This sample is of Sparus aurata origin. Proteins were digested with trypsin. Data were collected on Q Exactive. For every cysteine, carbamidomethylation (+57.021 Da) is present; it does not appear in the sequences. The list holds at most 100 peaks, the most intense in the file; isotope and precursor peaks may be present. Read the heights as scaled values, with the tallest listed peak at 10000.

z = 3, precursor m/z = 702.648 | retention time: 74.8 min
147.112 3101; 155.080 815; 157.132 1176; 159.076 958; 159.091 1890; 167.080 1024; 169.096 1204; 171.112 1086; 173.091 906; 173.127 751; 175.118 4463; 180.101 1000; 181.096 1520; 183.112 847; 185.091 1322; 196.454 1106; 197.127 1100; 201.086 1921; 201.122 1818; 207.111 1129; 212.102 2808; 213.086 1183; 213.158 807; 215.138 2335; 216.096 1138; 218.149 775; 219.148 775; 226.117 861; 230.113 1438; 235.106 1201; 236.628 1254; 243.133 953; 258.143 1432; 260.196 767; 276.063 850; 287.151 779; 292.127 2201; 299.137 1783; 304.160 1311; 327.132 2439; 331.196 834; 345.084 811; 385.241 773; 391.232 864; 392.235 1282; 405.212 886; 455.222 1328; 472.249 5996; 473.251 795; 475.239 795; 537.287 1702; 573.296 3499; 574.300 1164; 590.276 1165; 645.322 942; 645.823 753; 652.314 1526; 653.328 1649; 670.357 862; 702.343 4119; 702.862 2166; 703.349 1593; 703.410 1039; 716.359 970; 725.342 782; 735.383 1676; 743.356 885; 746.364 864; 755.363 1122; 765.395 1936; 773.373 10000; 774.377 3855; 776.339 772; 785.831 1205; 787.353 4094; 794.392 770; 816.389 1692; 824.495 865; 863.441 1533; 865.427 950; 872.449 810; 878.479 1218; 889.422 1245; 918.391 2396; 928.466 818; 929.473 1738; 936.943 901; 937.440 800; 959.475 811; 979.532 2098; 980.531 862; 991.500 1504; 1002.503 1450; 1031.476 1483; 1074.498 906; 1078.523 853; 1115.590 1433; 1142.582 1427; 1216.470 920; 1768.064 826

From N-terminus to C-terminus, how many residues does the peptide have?
A total of 20 residues.

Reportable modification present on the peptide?
None.

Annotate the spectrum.
175.118: y1; 304.160: y2; 472.249: y4; 236.628: y4++; 573.296: y5; 287.151: y5++; 773.373: y7; 872.449: y8; 959.475: y9; 1074.498: y10; 159.076: b2; 230.113: b3; 743.356: b8; 455.222: y4-NH3; 755.363: y7-H2O; 212.102: b3-H2O; 725.342: b8-H2O; 1216.470: b12-H2O; 258.143: internal SVA; 473.251: y4 M+1; 574.300: y5 M+1; 774.377: y7 M+1

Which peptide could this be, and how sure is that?
GTALDDGIECDSVAETPAER (almost certain)

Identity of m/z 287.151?
The peak at m/z 287.151 comes from y5++, that is, the last 5 residues (TPAER), charge 2+.

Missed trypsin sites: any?
No missed sites.

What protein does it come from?
Caspase-3 (CASP3, A0A671VEE6), residues 180 to 199.

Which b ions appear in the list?
b2, b3 and b8.